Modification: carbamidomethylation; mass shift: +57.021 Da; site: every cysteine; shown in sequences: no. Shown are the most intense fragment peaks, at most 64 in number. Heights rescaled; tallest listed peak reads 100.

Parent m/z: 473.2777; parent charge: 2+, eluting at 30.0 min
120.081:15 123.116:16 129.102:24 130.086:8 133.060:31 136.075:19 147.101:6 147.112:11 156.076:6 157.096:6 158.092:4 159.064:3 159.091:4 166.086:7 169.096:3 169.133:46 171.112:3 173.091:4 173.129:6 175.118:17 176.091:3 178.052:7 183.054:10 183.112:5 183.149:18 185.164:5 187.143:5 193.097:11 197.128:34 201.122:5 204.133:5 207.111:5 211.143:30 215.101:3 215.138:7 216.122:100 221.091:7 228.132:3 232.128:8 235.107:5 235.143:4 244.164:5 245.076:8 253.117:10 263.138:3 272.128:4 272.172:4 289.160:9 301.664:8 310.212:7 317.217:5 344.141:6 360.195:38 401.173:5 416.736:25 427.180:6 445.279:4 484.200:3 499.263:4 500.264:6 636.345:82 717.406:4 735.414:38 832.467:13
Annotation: y1 +R 175.118, y3 +GG 289.160, y4 +A 360.195, y6 +YL 636.345, y7 +V 735.414, y8 +P 832.467, y8++ 416.736, b2 +LP 211.143, b3 +V 310.212, y1-NH3 158.092, a2 183.149, immonium Y 136.075
Putative peptide: LPVYLAGGR
Match probability: 99%
Modifications: none
Formula: C44H72N12O11
Share of listed intensity explained: 37%
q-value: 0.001
Neutral mass: 944.541 Da
Cleavage: one end was not made by the enzyme
Order taken from the database: Y4-L5

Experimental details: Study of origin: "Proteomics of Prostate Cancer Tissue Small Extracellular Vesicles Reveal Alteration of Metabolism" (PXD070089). Sample organism: Mus musculus. sEVs isolated by ultracentrifugation with an iodixanol cushion; urea lysis, reduction and alkylation, acetone precipitation, trypsin digestion, C18 desalting; label-free LC-MS/MS on a Q Exactive HF. Digest: trypsin. Instrument: Q Exactive HF (fragmentation by HCD).